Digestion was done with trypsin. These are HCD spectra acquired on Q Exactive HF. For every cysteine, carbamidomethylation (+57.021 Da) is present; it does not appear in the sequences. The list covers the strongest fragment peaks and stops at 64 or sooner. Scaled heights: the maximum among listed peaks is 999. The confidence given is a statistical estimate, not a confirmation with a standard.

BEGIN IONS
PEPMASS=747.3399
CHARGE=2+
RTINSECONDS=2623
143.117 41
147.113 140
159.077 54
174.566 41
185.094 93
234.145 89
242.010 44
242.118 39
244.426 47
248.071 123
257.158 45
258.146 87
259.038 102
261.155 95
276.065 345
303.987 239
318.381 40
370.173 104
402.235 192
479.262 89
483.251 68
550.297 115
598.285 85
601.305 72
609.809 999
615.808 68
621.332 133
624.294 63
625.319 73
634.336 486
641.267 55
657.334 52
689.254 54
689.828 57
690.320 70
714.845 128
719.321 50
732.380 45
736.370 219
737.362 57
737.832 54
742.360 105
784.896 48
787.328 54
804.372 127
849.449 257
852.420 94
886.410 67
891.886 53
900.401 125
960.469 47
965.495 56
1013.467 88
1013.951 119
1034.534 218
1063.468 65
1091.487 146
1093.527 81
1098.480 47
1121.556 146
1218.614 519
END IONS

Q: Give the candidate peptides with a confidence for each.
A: DCPSGQLDAAGFQK (prob. 99%)

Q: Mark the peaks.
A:
147.113 y(1)
479.262 y(4)
550.297 y(5)
621.332 y(6)
736.370 y(7)
849.449 y(8)
1034.534 y(10)
1121.556 y(11)
1218.614 y(12)
609.809 y(12)++
689.828 y(13)++
276.065 b(2)
258.146 y(2)-NH3
960.469 y(9)-NH3
601.305 y(12)-NH3++
248.071 a(2)
185.094 internal PS
370.173 internal PSGQ
598.285 internal PSGQLD

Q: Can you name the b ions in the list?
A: b2.

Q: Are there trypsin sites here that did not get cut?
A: Missed cleavages: none.

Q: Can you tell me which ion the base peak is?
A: Peak at m/z 609.809, assigned y(12)++: the last 12 residues (PSGQLDAAGFQK), charge 2+.